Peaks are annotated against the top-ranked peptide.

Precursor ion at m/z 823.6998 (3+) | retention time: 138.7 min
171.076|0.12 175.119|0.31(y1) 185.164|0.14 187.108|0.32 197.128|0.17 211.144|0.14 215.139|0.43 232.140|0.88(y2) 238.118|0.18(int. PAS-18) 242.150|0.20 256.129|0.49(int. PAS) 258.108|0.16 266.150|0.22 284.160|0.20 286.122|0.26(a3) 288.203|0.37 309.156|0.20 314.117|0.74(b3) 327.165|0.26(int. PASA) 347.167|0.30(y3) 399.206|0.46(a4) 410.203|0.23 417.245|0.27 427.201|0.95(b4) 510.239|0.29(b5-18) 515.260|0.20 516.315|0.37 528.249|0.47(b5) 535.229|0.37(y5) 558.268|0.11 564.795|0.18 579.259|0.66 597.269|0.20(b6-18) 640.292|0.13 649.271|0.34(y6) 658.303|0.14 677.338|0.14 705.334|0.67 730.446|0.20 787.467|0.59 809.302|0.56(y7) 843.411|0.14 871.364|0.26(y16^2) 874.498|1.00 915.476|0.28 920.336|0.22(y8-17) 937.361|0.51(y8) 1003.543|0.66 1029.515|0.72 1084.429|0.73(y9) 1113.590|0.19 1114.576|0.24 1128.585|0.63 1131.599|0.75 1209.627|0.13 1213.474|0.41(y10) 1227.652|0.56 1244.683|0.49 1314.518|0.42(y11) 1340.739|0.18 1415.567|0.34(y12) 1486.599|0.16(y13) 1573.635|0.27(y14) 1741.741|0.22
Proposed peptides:
1) C[Pyro-carbamidomethyl]AVITSIPASATTEFQC[Carbamidomethyl]NGMDGR | moderate, 70%
Observed mass: 2468.078 Da

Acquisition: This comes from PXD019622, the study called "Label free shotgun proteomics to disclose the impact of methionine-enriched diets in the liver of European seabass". This sample is of Dicentrarchus labrax origin. Sample conditions: material: liver; time: 85 days of feeding. Enzyme used for proteolysis: trypsin. The mass spectrometer was Q Exactive.